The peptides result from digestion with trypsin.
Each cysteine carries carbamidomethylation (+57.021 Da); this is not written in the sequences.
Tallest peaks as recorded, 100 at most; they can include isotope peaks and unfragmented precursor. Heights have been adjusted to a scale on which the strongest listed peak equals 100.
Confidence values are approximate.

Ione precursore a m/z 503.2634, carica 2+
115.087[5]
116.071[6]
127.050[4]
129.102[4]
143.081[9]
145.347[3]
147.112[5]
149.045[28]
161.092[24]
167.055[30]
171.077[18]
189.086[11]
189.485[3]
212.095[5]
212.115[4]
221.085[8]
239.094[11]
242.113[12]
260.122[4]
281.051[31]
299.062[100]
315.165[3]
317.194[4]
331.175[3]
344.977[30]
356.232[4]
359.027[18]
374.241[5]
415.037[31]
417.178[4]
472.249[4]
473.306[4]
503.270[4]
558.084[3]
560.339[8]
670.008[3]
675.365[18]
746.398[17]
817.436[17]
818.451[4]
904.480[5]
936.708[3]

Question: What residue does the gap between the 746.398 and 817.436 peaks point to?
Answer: The step is 71.038; alanine (A) has residue mass 71.037 and matches it.

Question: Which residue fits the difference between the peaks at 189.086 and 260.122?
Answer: The observed gap, 71.036, agrees with the residue mass of alanine (A), 71.037.

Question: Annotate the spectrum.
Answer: y(1) at 147.112, y(3) at 374.241, y(4) at 473.306, y(5) at 560.339, y(6) at 675.365, y(7) at 746.398, y(8) at 817.436, y(9) at 904.480, b(2) at 189.086, b(3) at 260.122, y(1)-H2O at 129.102, b(2)-H2O at 171.077, b(3)-H2O at 242.113, a(2) at 161.092, int(SVQ) at 315.165

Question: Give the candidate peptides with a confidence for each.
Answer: TSAADSVQVK
Reliability: 0.99

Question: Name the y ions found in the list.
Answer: y1, y3, y4, y5, y6, y7, y8 and y9.